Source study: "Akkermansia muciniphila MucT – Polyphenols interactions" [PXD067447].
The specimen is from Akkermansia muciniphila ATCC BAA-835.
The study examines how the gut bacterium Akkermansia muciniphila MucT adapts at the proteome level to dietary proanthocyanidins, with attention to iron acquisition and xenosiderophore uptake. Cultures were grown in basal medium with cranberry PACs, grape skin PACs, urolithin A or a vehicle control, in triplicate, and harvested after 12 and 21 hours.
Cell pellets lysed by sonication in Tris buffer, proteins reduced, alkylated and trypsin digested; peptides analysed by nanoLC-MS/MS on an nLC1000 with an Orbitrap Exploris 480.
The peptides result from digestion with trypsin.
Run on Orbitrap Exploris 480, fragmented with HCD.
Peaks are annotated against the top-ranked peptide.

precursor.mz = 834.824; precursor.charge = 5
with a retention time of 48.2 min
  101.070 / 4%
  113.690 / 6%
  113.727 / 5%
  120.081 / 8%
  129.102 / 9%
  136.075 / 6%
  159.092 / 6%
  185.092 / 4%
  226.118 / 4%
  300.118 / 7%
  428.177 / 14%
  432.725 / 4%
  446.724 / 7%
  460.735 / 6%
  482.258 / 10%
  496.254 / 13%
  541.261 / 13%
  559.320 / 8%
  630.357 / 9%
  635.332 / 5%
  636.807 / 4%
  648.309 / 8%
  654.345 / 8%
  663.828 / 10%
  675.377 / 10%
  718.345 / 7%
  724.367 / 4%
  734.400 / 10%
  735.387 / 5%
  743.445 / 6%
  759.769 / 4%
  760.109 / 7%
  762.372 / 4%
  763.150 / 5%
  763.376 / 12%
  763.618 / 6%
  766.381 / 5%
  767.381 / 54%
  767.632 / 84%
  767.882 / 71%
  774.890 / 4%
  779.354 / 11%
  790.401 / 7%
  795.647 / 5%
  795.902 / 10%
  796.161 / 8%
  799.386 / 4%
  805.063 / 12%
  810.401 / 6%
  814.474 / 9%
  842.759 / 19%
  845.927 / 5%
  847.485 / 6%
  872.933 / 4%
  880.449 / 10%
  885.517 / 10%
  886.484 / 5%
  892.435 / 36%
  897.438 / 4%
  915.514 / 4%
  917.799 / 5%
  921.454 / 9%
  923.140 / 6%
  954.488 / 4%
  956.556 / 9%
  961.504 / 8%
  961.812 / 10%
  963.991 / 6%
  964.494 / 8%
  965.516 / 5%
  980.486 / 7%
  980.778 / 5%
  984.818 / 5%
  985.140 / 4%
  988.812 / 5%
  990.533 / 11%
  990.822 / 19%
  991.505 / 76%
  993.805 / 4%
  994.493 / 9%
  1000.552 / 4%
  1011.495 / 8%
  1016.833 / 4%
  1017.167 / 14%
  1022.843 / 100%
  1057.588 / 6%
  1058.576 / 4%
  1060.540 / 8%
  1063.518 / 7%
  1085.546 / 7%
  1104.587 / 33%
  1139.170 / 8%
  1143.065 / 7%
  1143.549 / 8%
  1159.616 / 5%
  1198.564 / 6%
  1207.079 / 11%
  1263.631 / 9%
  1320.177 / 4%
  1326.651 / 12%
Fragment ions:
y(6)	675.377
y(7) +D	790.401
y(8) +M	921.454
y(10) +AA	1063.518
y(17)(2+)	963.991
y(19)(2+) +QD	1085.546
y(20)(2+) +D	1143.065
y(20)(3+)	762.372
y(21)(2+) +Q	1207.079
y(21)(3+)	805.063
y(22)(2+) +I	1263.631
y(22)(3+)	842.759
y(23)(2+) +L	1320.177
y(23)(3+)	880.449
y(24)(3+) +Q	923.140
y(27)(3+) +PSD	1022.843
y(28)(3+) +I	1060.540
b(7)	648.309
b(8) +M	779.354
b(9) +L	892.435
b(9)(2+)	446.724
b(10) +V	991.505
b(10)(2+)	496.254
b(11) +I	1104.587
b(15)(2+)	766.381
y(1)-18	129.102
y(21)-17(2+)	1198.564
internal PSD	300.118
internal PSDQ	428.177
internal PSDQL	541.261
internal PHGVML	635.332
internal PSDQLI	654.345
immonium Q	101.070
immonium F	120.081
y(17)(2+) 13C	964.494
Possible identities:
1) AADPHGVMLVIPSDQLIQDQDSFRTLMKAAMDTAAREK [probable]
Elemental formula: C178H293N51O58S3
Calculated mass: 4169.0708 Da
Intensity explained: 45%
Backbone bonds with an ion: 16 of 37
Organism: Akkermansia muciniphila
Observed mass: 4169.084 Da
Residues the ladder does not order: A1-V7, P12-D14, Q20-D21, S22-K28, T33-K38